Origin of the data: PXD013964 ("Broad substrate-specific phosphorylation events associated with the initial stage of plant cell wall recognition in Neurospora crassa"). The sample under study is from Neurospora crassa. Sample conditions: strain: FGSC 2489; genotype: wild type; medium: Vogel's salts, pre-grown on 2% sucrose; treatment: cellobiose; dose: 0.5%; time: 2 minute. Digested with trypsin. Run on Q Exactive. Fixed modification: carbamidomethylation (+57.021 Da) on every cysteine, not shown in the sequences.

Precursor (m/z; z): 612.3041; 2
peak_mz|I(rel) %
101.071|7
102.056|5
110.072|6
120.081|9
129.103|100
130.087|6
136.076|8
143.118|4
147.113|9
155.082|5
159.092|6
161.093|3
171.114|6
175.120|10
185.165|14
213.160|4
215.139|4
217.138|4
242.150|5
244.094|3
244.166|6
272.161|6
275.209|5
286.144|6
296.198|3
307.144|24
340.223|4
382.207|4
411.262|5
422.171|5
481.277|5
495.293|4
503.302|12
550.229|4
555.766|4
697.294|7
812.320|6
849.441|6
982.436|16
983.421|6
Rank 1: IKGLDFQDCK, 90%
Molecular formula: C53H86N14O17S; Monoisotopic mass: 1222.6016 Da; Bonds covered: 8 of 9; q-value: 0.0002; Protein: NTF2 and RRM domain-containing protein (NCU07574, Q7S118)
Fragment ions: 147.113 (y1) | 307.144 (y2) | 422.171 (y3) | 550.229 (y4) | 697.294 (y5) | 812.320 (y6) | 982.436 (y8) | 555.766 (y9^2) | 129.103 (y1-H2O) | 130.087 (y1-NH3) | 101.071 (immonium Q) | 120.081 (immonium F)